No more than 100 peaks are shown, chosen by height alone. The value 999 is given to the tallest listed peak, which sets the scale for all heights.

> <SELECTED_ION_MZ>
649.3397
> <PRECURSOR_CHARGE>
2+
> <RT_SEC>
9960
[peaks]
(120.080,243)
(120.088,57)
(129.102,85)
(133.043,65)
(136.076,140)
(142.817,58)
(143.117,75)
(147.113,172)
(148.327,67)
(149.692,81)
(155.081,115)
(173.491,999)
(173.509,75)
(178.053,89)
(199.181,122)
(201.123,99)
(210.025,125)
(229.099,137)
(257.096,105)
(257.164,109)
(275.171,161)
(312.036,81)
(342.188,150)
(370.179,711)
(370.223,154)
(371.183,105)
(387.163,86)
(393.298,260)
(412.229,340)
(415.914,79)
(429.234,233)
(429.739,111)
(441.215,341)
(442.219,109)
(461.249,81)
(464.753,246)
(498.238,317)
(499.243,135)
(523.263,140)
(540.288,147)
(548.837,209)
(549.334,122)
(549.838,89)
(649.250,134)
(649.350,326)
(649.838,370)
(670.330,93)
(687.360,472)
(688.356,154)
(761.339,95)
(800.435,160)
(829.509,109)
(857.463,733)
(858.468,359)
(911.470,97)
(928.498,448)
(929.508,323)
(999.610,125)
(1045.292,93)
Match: C(+39.99)LLAGLFQHQK, 75% or something else, 25%
Observed mass: 1296.665 Da
Fragment matches:
| m/z | ion |
|---|---|
| 120.080 | imm(F) |
| 129.102 | y1-H2O |
| 147.113 | y1 |
| 229.099 | a2 |
| 257.096 | b2 |
| 275.171 | y2 |
| 342.188 | a3 |
| 370.179 | b3 |
| 371.183 | b3 isotope |
| 412.229 | y3 |
| 429.234 | y7++ |
| 429.739 | y7++ isotope |
| 441.215 | b4 |
| 442.219 | b4 isotope |
| 464.753 | y8++ |
| 498.238 | b5 |
| 499.243 | b5 isotope |
| 523.263 | y4-NH3 |
| 540.288 | y4 |
| 670.330 | y5-NH3 |
| 687.360 | y5 |
| 800.435 | y6 |
| 857.463 | y7 |
| 858.468 | y7 isotope |
| 911.470 | y8-NH3 |
| 928.498 | y8 |
| 929.508 | y8 isotope |

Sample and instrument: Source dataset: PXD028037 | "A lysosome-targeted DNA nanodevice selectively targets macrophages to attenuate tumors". This one is from Mus musculus. Enzymatic digestion was performed using trypsin. The instrument in this experiment was Orbitrap Fusion Lumos; ions were fragmented by HCD.